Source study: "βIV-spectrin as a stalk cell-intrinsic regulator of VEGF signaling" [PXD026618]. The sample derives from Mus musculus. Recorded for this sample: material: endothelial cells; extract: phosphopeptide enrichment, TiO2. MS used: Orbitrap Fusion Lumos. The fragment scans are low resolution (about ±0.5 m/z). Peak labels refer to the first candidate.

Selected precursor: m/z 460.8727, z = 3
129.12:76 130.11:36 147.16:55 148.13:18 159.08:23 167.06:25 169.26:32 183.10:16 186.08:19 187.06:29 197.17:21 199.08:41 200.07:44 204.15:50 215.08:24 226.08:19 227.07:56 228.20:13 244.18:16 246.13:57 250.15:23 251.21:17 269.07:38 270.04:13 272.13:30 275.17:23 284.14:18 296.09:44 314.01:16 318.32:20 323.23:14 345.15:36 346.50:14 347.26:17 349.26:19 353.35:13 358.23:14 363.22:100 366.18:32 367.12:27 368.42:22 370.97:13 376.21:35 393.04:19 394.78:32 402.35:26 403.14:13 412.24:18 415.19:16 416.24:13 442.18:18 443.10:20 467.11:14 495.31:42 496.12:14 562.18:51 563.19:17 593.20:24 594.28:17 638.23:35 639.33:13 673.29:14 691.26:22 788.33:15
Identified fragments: 147.16 is y1; 204.15 is y2; 275.17 is y3; 376.21 is y4; 562.18 is y6; 691.26 is y7; 788.33 is y8; 394.78 is y8++; 200.07 is b2; 593.20 is b5; 129.12 is y1-H2O; 186.08 is y2-H2O; 187.06 is y2-NH3; 358.23 is y4-H2O; 183.10 is b2-NH3; 269.07 is b3-H3PO4; 366.18 is b4-H3PO4; 673.29 is y7-H2O or b6-NH3; 563.19 is y6 isotope
Putative peptide: KAS[Phospho]PEPEGETAGK
Confidence: 99%
Lower-ranked matches: none
Modified residues: phosphorylation on S3
Bond coverage: 8 of 12